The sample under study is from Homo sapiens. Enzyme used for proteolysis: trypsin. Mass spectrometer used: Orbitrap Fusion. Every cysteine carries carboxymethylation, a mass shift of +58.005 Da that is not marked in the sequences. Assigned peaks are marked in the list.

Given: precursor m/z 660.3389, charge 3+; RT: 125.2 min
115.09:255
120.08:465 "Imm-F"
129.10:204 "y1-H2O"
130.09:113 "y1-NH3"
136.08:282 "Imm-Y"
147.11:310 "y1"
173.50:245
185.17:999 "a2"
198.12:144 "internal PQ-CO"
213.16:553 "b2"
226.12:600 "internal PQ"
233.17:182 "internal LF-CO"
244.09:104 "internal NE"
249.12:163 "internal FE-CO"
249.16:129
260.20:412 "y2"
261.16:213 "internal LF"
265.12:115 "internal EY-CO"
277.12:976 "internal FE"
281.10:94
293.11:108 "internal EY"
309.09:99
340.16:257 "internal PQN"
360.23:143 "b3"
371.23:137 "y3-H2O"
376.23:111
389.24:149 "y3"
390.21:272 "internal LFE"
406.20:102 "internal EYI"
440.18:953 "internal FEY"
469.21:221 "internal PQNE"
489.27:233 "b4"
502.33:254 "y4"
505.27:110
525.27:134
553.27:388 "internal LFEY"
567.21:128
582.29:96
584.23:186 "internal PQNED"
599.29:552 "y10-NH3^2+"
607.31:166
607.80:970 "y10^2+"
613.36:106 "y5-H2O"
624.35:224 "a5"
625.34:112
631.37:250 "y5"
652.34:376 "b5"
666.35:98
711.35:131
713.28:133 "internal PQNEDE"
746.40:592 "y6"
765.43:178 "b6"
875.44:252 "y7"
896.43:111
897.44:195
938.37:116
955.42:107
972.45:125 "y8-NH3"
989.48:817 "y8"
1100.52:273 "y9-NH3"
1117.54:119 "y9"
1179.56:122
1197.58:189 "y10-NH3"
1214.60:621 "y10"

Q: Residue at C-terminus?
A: That is lysine (K).

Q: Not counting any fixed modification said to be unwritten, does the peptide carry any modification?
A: None.

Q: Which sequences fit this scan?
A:
#1 VLFEYIPQNEDELELK	secure, 99%